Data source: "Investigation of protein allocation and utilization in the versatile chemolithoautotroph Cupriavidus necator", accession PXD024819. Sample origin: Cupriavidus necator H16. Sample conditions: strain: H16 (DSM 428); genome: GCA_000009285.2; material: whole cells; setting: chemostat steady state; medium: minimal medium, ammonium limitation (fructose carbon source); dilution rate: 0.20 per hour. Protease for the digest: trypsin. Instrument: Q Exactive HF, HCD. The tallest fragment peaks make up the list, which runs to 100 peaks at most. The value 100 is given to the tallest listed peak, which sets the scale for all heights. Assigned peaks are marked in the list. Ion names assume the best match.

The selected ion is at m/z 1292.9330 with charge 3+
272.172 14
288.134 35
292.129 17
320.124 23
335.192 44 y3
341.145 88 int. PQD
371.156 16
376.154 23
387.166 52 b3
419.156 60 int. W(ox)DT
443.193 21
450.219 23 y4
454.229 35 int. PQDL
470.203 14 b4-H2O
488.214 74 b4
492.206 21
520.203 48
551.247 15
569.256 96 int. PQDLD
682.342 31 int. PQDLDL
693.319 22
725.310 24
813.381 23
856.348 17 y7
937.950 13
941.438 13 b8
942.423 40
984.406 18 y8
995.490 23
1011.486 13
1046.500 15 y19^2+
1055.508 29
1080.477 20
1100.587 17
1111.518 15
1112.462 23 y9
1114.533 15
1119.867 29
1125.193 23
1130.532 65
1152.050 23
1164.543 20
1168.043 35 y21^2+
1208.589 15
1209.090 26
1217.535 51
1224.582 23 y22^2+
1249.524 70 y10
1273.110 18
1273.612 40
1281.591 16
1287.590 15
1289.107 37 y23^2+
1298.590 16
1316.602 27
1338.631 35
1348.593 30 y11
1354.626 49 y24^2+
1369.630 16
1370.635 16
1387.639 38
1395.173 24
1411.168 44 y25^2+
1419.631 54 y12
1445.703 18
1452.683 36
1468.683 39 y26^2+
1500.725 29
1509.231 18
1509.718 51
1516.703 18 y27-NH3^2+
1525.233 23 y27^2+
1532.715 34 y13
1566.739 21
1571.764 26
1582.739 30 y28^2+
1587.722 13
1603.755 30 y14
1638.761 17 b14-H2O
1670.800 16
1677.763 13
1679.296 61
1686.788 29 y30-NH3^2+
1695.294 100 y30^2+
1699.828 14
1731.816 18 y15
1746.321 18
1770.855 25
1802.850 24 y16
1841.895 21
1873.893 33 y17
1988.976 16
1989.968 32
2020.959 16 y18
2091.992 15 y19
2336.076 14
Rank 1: AEWTPQDLDLMEINEAFAAQALAVHQQM(ox)GW(ox)DTSK
ID confidence: confident
Other possibilities: none
Modified residues: oxidation on M28 and oxidation on W30; Precursor error: +0.0 ppm; Protein: Acetyl-CoA acetyltransferase (phaA, P14611); Residues: 304-337; Observed mass: 3875.777 Da